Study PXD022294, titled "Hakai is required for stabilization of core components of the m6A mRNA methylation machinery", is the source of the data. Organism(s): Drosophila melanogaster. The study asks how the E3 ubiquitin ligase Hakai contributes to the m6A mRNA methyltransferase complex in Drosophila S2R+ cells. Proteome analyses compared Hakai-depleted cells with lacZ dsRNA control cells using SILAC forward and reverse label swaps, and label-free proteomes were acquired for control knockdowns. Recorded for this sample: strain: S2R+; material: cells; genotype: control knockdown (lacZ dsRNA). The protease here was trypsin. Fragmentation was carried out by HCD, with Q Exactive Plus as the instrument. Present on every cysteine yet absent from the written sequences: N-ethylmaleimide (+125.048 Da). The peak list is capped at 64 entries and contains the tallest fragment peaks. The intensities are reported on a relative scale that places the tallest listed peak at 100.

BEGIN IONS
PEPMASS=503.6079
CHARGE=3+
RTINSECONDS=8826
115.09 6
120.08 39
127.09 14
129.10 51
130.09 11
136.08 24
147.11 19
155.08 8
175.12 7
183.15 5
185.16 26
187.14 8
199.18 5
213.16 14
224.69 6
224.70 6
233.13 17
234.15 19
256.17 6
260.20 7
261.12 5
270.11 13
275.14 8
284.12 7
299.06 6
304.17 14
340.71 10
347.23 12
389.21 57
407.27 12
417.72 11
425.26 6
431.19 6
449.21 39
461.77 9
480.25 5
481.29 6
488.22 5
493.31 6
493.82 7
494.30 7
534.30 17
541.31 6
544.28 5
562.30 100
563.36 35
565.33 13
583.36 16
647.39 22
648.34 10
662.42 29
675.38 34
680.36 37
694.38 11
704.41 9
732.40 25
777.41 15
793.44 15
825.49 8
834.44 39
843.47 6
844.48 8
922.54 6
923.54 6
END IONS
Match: RYELIGPDAFISK (secure)
Elemental formula: C70H109N17O20
Precursor error: -1.1 ppm
Backbone bonds with an ion: 10 of 12
Identified fragments:
imm F 120.08
GP-CO internal 127.09
y1-H2O 129.10
y1-NH3 130.09
imm Y 136.08
y1 147.11
GP internal 155.08
y2 234.15
GPD internal 270.11
PDA internal 284.12
y3 347.23
y7^2+ 389.21
y8^2+ 417.72
PDAF internal 431.19
b3 449.21
y4 494.30
a4 534.30
b4-H2O 544.28
b4 562.30
y5 565.33
a5 647.39
b5 675.38
y6 680.36
a6 704.41
b6 732.40
y7 777.41
y8 834.44
Probable co-eluting peptide: VKLNQPYVGVFLK, 3+, precursor 502.30. Ions: y2 260.20, y3 407.27, y5 563.36, b5 583.36, y6 662.42, y7 825.49, b7 843.47, y8 922.54